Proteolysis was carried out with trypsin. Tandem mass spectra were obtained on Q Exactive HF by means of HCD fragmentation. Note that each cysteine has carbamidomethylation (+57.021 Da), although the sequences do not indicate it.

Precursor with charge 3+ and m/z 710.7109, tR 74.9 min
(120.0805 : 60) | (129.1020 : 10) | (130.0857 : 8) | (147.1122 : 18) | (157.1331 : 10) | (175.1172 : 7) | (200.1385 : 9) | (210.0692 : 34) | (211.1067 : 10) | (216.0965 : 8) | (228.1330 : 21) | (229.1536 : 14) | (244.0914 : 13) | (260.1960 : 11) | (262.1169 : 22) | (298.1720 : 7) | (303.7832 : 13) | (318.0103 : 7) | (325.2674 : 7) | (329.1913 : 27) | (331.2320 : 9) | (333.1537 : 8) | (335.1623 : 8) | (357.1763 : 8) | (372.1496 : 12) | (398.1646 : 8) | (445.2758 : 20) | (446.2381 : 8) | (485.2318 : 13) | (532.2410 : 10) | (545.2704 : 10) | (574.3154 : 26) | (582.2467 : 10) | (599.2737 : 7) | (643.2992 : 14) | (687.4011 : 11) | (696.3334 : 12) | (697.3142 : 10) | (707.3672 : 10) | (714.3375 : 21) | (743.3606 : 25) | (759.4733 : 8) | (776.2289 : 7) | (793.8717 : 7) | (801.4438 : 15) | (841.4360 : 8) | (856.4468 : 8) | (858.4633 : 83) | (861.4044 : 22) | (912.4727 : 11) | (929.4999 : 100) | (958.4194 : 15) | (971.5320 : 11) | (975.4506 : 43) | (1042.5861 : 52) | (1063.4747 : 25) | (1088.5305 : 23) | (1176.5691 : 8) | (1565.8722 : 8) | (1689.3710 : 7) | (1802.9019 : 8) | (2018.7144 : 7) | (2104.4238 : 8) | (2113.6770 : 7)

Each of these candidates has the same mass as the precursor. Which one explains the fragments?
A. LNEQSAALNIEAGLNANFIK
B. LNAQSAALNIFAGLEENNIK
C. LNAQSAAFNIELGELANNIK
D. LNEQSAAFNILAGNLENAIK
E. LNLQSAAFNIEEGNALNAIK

(D)

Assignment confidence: very high, 99%
Annotation: [(120.0805, "imm F"), (129.1020, "y1-H2O"), (130.0857, "y1-NH3"), (147.1122, "y1"), (200.1385, "a2"), (211.1067, "b2-NH3"), (216.0965, "internal-QS"), (228.1330, "b2"), (244.0914, "internal-NE"), (260.1960, "y2"), (262.1169, "internal-FN"), (331.2320, "y3"), (333.1537, "internal-AFN"), (357.1763, "b3"), (372.1496, "internal-NEQ"), (445.2758, "y4"), (446.2381, "internal-AFNI"), (485.2318, "b4"), (574.3154, "y5"), (643.2992, "b6"), (687.4011, "y6"), (696.3334, "b7-H2O"), (697.3142, "b7-NH3"), (714.3375, "b7"), (801.4438, "y7"), (841.4360, "y8-NH3"), (858.4633, "y8"), (861.4044, "b8"), (912.4727, "y9-NH3"), (929.4999, "y9"), (958.4194, "b9-NH3"), (975.4506, "b9"), (1042.5861, "y10"), (1088.5305, "b10")]